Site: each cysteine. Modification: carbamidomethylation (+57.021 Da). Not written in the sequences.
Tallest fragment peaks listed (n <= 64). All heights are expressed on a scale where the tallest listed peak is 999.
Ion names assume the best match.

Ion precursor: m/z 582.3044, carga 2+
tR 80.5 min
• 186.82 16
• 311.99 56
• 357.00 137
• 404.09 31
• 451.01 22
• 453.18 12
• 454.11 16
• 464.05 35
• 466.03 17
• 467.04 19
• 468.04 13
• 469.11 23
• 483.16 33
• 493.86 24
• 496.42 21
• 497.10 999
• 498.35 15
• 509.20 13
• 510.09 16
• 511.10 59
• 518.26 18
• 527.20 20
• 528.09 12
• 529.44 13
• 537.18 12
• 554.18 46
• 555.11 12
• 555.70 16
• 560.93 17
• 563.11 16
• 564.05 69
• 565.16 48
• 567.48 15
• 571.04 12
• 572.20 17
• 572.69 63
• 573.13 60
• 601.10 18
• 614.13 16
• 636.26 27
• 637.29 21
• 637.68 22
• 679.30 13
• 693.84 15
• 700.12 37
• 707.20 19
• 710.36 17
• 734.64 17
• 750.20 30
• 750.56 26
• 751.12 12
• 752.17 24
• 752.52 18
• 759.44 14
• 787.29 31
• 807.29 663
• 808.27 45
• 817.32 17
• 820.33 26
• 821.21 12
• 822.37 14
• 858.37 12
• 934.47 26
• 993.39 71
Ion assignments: 357.00 = b_3+ | 404.09 = y_7++ | 464.05 = y_4+ | 497.10 = y_8++ | 700.12 = b_6+ | 787.29 = b_7+ | 807.29 = y_7+ | 808.27 = y_7+ isotope | 993.39 = y_8+
Top hit: AVWPFVSAMR, 0.99
Modified residues: none
Error: -1.3 ppm
Intensity explained: 62%
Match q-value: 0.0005
Measured neutral mass: 1162.594 Da
Residues the ladder does not order: A1-V2, P4-V6, A8-R10

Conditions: This sample is of Rhizobium cf. leguminosarum origin. Recorded for this sample: material: whole cell lysate; treatment: sulfoquinovose. Digestion of the proteins employed trypsin. MS2 spectra: CID, acquired on LTQ Orbitrap Elite. Fragment tolerance: 0.5 m/z.